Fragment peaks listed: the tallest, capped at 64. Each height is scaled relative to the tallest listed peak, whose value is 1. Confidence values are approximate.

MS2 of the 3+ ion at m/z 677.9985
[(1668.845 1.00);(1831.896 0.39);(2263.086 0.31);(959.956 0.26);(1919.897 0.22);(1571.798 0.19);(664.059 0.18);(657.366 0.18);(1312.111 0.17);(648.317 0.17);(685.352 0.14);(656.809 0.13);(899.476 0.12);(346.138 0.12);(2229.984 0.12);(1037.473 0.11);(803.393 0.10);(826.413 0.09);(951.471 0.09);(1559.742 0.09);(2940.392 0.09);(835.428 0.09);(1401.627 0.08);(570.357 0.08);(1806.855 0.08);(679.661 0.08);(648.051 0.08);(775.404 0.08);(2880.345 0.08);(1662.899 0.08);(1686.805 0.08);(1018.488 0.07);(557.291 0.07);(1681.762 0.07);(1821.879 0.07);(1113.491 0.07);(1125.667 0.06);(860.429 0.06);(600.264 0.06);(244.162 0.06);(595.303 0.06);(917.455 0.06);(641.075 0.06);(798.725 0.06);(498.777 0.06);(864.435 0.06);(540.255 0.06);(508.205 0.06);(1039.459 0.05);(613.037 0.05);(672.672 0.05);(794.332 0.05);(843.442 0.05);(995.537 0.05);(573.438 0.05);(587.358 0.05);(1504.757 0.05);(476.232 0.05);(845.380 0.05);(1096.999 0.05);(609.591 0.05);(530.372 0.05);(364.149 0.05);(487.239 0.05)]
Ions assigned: y2 at 244.162; y5 at 570.357; y8 at 899.476; y9++ at 498.777; y15 at 1571.798; y16 at 1668.845; y17 at 1831.896; y18++ at 959.956; b3 at 364.149; y16-NH3++ at 826.413; b3-H2O at 346.138
Hits:
#1 ISM(diox)PGFKGEGPDVDVNLPK, probability 40%

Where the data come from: Source species: Homo sapiens. The sample: material: esophageal biopsy. Peptides were generated by digestion with trypsin. MS/MS acquired on timsTOF Pro 2.